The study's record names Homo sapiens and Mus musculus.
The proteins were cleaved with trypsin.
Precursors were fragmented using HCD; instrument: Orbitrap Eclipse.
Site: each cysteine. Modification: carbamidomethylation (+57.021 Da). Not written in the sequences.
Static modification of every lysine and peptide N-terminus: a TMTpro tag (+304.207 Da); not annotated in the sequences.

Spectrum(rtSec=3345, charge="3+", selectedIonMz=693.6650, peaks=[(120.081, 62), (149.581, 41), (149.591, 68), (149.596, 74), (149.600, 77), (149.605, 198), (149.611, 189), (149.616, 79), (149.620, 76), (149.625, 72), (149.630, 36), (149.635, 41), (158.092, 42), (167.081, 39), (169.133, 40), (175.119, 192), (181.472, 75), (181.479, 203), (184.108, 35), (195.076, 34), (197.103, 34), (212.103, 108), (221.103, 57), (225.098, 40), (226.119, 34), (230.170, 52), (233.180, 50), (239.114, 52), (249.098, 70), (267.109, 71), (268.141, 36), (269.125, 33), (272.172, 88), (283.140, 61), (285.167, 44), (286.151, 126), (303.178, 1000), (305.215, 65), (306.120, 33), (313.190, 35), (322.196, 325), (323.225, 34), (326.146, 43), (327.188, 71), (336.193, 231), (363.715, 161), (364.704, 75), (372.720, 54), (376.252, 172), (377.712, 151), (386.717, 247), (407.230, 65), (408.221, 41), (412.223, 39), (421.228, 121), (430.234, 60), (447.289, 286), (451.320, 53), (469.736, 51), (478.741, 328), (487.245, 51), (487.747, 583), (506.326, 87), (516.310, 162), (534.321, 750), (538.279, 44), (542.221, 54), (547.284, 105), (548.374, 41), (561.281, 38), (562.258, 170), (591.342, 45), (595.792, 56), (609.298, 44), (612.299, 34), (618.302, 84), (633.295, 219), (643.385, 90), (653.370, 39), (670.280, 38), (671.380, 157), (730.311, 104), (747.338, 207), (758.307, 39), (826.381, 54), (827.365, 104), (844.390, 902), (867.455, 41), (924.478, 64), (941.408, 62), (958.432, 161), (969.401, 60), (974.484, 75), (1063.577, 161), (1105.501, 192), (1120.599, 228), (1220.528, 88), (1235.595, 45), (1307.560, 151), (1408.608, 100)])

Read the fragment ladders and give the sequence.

The precursor ion (m/z 693.6650, charge 3+) has a neutral mass of 2077.973 Da.

Reading the y ions from the C-terminus, with water plus a proton (19.018) as the start:
y1 175.119: +156.101 = R
y2 303.178: +128.059 = Q
y(n) 562.258: +259.080 = a gap that could be C(+57.02) + V, or M + Q
y(n) 633.295: +71.037 = A
y(n) 747.338: +114.043 = N
y(n) 844.390: +97.052 = P
y(n) 958.432: +114.042 = N
y(n) 1105.501: +147.069 = F
y(n) 1220.528: +115.027 = D
y(n) 1307.560: +87.032 = S
y(n) 1408.608: +101.048 = T
Going from the last y ion to the whole peptide (MH+): 670.37 = an open gap

Starting from a proton (1.007), the b series reads from the N-terminus:
b1 376.252: +375.245 = A with the terminal +304.21
b2 447.289: +71.037 = A
b3 534.321: +87.032 = S
b4 671.380: +137.059 = H
b(n) 974.484: +303.104 = an open gap
b(n) 1235.595: +261.111 = a gap that could be F + N

That gives AASHTSDFNPNA[259.080 Da]QR; these steps do not settle the rest.

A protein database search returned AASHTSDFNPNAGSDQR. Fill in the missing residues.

GSD accounts for the 259.080 gap (calc. 259.080).
Calculated mass 2077.974 Da; observed 2077.973 Da.

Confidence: near certain, 99%
Fragment annotation: y2 (303.178); y8 (844.390); b3 (534.321); b7²⁺ (487.747); b7-H2O²⁺ (478.741); b2 (447.289); b5²⁺ (386.717); b4²⁺ (336.193); y6 (633.295); y7 (747.338); y1 (175.119); y10 (1105.501); b1 (376.252); y5 (562.258); b3-H2O (516.310); y9 (958.432); b4 (671.380); b5-H2O²⁺ (377.712); y12 (1307.560); y2-NH3 (286.151); b6-H2O²⁺ (421.228); int NP (212.103); y7-NH3 (730.311); y8-NH3 (827.365); y13 (1408.608); a4 (643.385); y11 (1220.528); a3 (506.326); b9²⁺ (618.302); b7 (974.484); b4-H2O²⁺ (327.188); cleaved tag (305.215); imm F (120.081); y9-NH3 (941.408); int PNA (283.140); b6²⁺ (430.234); int HT-H2O (221.103); int PNAGSD (542.221); y8-H2O (826.381); int HT (239.114); b9 (1235.595); y2-H2O (285.167); b9-H2O²⁺ (609.298); int SHT (326.146); y1-NH3 (158.092); int SH (225.098); b4-H2O (653.370); b8²⁺ (561.281); int NP-CO (184.108); int SH-CO (197.103)